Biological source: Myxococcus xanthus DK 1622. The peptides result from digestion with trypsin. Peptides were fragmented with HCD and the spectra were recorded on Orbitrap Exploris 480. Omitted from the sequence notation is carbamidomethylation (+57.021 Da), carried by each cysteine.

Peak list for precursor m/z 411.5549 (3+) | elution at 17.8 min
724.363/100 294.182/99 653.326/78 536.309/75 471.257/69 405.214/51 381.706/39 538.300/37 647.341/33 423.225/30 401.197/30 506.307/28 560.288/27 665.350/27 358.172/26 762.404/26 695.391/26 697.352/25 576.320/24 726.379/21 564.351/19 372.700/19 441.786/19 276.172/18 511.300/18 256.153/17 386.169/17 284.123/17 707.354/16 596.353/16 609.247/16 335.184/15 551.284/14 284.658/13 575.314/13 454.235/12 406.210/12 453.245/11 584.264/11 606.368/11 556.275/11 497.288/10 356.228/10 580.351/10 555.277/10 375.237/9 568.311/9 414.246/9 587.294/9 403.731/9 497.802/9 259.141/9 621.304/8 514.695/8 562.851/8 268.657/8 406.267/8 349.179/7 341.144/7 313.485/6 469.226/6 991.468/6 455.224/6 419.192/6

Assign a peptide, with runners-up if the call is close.
LKNDPELEFK (prob. 99%)

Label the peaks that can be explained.
- 268.66: y4(2+)
- 276.17: y2-18
- 284.66: b5(2+)
- 294.18: y2
- 349.18: b6(2+)
- 356.23: b3
- 358.17: internal KND
- 372.70: y6-18(2+)
- 381.71: y6(2+)
- 405.21: y3-18
- 423.23: y3
- 453.25: b4-18
- 455.22: internal KNDP
- 469.23: internal PELE
- 471.26: b4
- 536.31: y4
- 551.28: b5-17
- 560.29: y9(2+)
- 568.31: b5
- 647.34: y5-18
- 665.35: y5
- 697.35: b6
- 762.40: y6
- 991.47: y8